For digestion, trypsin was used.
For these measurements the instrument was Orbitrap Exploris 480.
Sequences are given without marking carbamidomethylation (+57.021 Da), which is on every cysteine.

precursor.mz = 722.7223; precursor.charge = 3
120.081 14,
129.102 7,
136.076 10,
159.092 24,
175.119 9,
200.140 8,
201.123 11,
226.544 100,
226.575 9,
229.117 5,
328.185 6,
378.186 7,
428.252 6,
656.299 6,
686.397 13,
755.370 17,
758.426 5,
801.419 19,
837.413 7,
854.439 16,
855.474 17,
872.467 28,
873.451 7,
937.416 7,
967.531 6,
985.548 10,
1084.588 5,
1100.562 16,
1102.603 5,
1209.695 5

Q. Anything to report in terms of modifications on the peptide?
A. No reportable modification.

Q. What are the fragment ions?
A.
y1 +R: 175.12
y6: 686.40
y7 +D: 801.42
y8 +A: 872.47
y9 +L: 985.55
y10 +D: 1100.56
b6: 656.30
b7 +V: 755.37
b8 +V: 854.44
b9 +I: 967.53
b8-NH3: 837.41
a2: 129.10
internal IVD: 328.19

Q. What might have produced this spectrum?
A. VGEQNQVVIVDLADANNVLR [almost certain, 99%]

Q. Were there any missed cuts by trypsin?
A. None.